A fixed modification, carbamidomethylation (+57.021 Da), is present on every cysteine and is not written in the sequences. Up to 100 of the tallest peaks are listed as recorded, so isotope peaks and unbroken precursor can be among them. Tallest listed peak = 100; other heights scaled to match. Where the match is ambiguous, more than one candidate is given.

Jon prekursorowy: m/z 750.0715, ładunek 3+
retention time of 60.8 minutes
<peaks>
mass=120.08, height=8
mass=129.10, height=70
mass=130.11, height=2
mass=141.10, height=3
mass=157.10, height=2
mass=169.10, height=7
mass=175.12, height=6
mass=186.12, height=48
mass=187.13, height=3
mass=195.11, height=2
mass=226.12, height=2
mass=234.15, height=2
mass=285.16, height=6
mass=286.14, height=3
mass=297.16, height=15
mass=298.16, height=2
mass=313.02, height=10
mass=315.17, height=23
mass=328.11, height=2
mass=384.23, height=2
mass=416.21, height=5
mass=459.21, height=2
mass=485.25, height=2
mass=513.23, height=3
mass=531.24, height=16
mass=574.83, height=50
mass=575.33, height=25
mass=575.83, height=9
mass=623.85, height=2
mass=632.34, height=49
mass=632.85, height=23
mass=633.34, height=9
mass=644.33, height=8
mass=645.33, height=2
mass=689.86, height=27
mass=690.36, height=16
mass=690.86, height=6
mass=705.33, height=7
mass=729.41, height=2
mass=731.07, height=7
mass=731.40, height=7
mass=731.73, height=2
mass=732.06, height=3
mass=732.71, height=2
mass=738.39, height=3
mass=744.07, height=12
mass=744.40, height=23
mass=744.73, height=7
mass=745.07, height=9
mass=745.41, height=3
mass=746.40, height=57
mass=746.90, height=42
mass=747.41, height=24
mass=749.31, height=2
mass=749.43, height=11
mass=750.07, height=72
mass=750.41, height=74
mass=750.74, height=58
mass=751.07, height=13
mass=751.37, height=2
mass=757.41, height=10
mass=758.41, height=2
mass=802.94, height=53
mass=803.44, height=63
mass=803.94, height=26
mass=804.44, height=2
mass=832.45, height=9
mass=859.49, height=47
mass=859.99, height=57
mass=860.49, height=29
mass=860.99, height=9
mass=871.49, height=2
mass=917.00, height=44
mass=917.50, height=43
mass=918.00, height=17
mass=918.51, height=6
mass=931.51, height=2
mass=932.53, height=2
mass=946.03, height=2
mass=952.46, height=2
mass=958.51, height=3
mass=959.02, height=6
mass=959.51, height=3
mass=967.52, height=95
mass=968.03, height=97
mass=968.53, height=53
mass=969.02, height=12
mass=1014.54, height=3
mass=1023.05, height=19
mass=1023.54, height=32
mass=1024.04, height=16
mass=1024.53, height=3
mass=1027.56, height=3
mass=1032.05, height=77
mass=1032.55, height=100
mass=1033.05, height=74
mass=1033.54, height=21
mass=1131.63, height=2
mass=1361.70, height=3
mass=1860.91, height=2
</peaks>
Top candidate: GKETDLLLDDSLVSIFGNRR
Assignment confidence: high
Molecular formula: C97H162N28O33
Theoretical neutral mass: 2247.1859 Da
Intensity explained: 92%
Cleavages seen: 11 of 19
Protein match: Peroxiredoxin-5, mitochondrial (PRDX5, P30044)
Protein's organism: Homo sapiens
Order not shown by the fragments: S11-R19
Peaks accounted for: y1 175.12, y10++ 574.83, y11++ 632.34, y12++ 689.86, y13++ 746.40, y14++ 802.94, y15++ 859.49, y16++ 917.00, y17++ 967.52, y18++ 1032.05, y19+++ 731.07, b2 186.12, b3 315.17, b4 416.21, b5 531.24, b6 644.33, b7 757.41, y7-NH3 832.45, y8-NH3 931.51, y10-NH3 1131.63, y17-H2O++ 958.51, y17-NH3++ 959.02, y18-H2O++ 1023.05, y18-NH3++ 1023.54, b2-NH3 169.10, b3-H2O 297.16, b5-H2O 513.23, a7 729.41, precursor-H2O+++ 744.07, precursor-NH3+++ 744.40, precursor+++ 750.07, internal ETDL 459.21, Imm-F 120.08, b2 M+1 187.13, b3-H2O M+1 298.16, y10++ M+1 575.33, y10++ M+2 575.83, y11++ M+1 632.85, y11++ M+2 633.34, b6 M+1 645.33, y12++ M+1 690.36, y12++ M+2 690.86, y19+++ M+1 731.40, y19+++ M+2 731.73, y19+++ M+3 732.06, precursor-NH3+++ M+1 744.73, precursor-NH3+++ M+2 745.07, precursor-NH3+++ M+3 745.41, y13++ M+1 746.90, y13++ M+2 747.41, precursor+++ M+1 750.41, precursor+++ M+2 750.74, precursor+++ M+3 751.07, y14++ M+1 803.44, y14++ M+2 803.94, y14++ M+3 804.44, y15++ M+1 859.99, y15++ M+2 860.49, y15++ M+3 860.99, y16++ M+1 917.50, y16++ M+2 918.00, y16++ M+3 918.51, y17-NH3++ M+1 959.51, y17++ M+1 968.03, y17++ M+2 968.53, y17++ M+3 969.02, y18-NH3++ M+1 1024.04, y18-NH3++ M+2 1024.53, y18++ M+1 1032.55, y18++ M+2 1033.05, y18++ M+3 1033.54

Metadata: Organism(s): Homo sapiens. Fragmentation = HCD.